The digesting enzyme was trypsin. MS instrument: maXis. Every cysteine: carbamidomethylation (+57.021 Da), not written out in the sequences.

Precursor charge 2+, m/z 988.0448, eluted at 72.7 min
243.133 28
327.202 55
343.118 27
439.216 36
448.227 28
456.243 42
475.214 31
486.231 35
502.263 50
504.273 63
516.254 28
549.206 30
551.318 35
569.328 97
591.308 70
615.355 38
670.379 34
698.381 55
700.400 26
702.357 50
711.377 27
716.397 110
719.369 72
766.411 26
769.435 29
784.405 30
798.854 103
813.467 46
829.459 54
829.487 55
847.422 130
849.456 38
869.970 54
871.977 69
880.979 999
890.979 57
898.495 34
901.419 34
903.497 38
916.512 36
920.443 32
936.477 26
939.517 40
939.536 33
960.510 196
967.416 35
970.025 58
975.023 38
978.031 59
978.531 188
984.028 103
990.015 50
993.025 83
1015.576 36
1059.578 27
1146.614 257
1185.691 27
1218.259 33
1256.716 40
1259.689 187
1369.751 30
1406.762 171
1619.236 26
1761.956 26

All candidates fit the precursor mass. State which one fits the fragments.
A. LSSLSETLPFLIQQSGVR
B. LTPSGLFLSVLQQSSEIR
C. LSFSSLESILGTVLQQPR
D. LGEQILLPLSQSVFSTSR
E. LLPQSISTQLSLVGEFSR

Best fit: B
In terms of matched b and y ions, the counts are 0 for A, 17 for B, 1 for C, 0 for D and 1 for E.

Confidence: very strong
Labelled peaks: 880.98 y16(2+), 1146.61 y10, 960.51 y8, 1259.69 y11, 1406.76 y12, 847.42 y7, 716.40 b7, 569.33 b6, 719.37 y6, 591.31 y5, 871.98 y16-H2O(2+), 504.27 y4, 698.38 b7-H2O, 829.49 b8, 502.26 int. PSGLF, 456.24 b5, 1256.72 b12, 1015.58 b10, 916.51 b9, 551.32 b6-H2O, 898.50 b9-H2O, 243.13 int. EI, 1059.58 y9